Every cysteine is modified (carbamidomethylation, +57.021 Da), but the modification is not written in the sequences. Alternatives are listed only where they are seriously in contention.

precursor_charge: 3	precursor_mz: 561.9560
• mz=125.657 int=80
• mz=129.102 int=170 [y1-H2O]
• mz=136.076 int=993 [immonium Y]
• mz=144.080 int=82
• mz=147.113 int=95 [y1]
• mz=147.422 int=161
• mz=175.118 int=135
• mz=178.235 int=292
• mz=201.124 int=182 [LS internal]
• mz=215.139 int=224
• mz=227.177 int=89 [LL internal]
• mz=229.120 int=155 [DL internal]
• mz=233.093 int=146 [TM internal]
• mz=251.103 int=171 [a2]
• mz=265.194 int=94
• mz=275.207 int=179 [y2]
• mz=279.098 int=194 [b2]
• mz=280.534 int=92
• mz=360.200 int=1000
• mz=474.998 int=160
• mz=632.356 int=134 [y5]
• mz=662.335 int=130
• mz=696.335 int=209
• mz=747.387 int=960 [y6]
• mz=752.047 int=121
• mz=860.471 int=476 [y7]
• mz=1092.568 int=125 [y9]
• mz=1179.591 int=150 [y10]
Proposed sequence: YDLLSTMIN[Deamidated]DLEKK
How sure: 0.98
Modifications: deamidation on N9; Precursor mass error: +1.5 ppm; Intensity explained: 60%; Backbone bonds with an ion: 8 of 13; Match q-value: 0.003; Source protein: Protein PTCD3 homolog, mitochondrial-like (LOC113508484, A0A7E5X4M0); Species: Trichoplusia ni; Neutral mass: 1682.846 Da; Order not fixed by the main ion series: Y1-D2, T6-M7, D10-E12

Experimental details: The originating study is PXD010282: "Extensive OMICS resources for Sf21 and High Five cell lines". Organisms in this study: Spodoptera frugiperda and Trichoplusia ni. Sample conditions: strain: High Five; material: cells; extract: tryptic peptides, high pH reversed-phase prefractionated; method: MaxQuant Andromeda peak list, HCD FTMS. Protein digestion was performed with trypsin. Fragments with a clear isotope pattern were recalculated as singly charged ions.